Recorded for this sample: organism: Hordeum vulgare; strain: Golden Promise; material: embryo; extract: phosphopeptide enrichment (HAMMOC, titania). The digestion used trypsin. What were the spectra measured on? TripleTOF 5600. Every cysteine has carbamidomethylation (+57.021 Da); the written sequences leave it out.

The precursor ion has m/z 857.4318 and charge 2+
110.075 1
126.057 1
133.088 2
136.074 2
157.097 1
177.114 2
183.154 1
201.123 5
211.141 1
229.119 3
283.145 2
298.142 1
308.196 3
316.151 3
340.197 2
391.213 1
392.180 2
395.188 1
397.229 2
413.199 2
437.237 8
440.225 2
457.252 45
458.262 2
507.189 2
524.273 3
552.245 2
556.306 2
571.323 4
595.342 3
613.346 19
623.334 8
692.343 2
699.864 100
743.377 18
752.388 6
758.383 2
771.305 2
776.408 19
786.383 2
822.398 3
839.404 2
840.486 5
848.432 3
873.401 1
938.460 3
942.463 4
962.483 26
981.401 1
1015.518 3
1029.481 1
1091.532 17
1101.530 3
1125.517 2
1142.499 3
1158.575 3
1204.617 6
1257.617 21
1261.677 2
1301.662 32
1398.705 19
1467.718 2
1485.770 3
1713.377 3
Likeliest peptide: DISPPLEWYGVPGGAR, confident
Calculated mass: 1712.8522 Da
Precursor error: -1.9 ppm
Bond coverage: 9 of 15
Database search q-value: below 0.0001
Neutral mass: 1712.849 Da
Order not fixed by the main ion series: D1-I2, G10-V11, P12-R16
Fragment annotation: y13^2+ 699.864; y5 457.252; y12 1301.662; y9 962.483; b11 1257.617; y13 1398.705; y8 776.408; y7 613.346; y14^2+ 743.377; y10 1091.532; b6 623.334; internal PPLE 437.237; b7 752.388; y11 1204.617; a2 201.123; a6 595.342; b8 938.460; b2 229.119; b9 1101.530; y14 1485.770; b3 316.151; parent-H2O^2+ 848.432; internal PPL 308.196; b4 413.199; y14-H2O 1467.718; y5-NH3 440.225; immonium Y 136.074; internal PPLEWY 786.383; b4-H2O 395.188; b3-H2O 298.142; internal GV 157.097